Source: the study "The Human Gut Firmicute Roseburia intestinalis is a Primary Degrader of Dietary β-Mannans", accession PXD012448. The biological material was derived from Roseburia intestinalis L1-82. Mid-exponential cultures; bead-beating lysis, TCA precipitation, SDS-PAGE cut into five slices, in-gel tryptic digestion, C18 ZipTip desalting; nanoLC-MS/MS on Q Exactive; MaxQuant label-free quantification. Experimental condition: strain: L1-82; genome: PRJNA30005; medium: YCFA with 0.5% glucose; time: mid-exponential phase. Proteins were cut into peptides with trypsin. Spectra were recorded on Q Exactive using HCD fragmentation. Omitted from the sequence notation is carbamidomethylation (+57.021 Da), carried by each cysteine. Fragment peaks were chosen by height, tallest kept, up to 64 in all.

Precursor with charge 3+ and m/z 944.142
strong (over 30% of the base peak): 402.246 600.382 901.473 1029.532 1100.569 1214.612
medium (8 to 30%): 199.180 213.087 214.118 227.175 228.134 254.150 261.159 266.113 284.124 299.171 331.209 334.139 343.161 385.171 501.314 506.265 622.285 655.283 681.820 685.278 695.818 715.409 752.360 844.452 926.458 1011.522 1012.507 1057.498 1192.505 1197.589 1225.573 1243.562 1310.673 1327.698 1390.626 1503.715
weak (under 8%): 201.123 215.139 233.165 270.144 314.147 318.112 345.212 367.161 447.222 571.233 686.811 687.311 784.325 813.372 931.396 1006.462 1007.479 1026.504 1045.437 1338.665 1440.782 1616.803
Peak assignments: 901.47 -> y_9, 1214.61 -> y_12, 1029.53 -> y_10, 1100.57 -> y_11, 600.38 -> y_6, 402.25 -> y_4, 1327.70 -> y_13, 284.12 -> b_3, 1012.51 -> y_10-NH3, 715.41 -> y_7, 501.31 -> y_5, 213.09 -> b_2, 199.18 -> int LI-CO, 331.21 -> y_3, 1243.56 -> b_12, 385.17 -> b_4, 695.82 -> b_13^2+, 227.18 -> int LI, 622.29 -> b_12^2+, 844.45 -> y_8, 1390.63 -> b_13, 1057.50 -> b_10, 1197.59 -> y_12-NH3, 926.46 -> b_9, 1503.72 -> b_14, 228.13 -> int IN, 334.14 -> int GEF, 1011.52 -> y_10-H2O, 752.36 -> b_14^2+, 266.11 -> b_3-H2O, 299.17 -> int INA, 1310.67 -> y_13-NH3, 261.16 -> int FL, 506.27 -> y_10-H2O^2+, 685.28 -> b_7, 571.23 -> b_6, 318.11 -> int MGE, 233.17 -> int FL-CO, 687.31 -> b_13-NH3^2+, 1616.80 -> b_15, 686.81 -> b_13-H2O^2+, 813.37 -> b_8, 1440.78 -> y_14, 314.15 -> int NAQ, 447.22 -> int GEFL, 367.16 -> b_4-H2O, 270.14 -> int PAT
Top candidate: DPATGENKLMGEFLINAQGEDVVAGVR [0.99]
PTMs: none | Formula: C121H196N34O42S | Share of listed intensity explained: 87% | Cleavages seen: 21 of 26 | Taxon: Roseburia intestinalis | Neutral mass: 2829.404 Da | Order taken from the database: D1-P2, G5-E6, G11-E12, G25-R27